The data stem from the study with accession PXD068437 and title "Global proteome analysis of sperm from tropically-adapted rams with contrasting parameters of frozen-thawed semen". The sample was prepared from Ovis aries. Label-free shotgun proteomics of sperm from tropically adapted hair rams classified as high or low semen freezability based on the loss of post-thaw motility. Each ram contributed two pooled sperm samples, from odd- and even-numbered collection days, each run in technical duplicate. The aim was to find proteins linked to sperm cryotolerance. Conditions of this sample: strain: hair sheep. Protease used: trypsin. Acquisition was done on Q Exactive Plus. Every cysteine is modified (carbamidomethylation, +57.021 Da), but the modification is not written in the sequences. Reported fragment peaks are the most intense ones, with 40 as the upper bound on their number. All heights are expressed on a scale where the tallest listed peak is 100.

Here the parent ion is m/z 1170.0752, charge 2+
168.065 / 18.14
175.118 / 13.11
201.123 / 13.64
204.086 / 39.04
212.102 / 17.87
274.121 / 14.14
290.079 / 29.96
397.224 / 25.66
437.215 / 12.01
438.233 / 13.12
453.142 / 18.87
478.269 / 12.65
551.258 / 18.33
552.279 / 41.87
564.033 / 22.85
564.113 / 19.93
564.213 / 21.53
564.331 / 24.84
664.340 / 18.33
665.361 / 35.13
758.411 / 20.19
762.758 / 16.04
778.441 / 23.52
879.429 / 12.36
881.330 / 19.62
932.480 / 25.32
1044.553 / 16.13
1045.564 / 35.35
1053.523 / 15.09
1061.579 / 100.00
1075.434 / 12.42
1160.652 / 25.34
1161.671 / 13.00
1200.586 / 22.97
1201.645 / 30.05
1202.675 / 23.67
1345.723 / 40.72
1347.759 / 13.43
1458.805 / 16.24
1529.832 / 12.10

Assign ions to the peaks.
438.233 (y3 +QYK), 552.279 (y4 +N), 665.361 (y5 +L), 778.441 (y6 +L), 1061.579 (y8 +PW), 1160.652 (y9 +V), 1345.723 (y11 +GQ), 1458.805 (y12 +L), 1529.832 (y13 +A), 881.330 (b7), 1044.553 (y8-NH3), 397.224 (int. PWL), 453.142 (int. CEY)

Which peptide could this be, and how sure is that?
EDLCEYALGQVPWLLNQYK - almost certain, 99%

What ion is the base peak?
m/z 1061.579: y8, the last 8 residues (PWLLNQYK), charge 1+.

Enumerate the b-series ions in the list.
b7.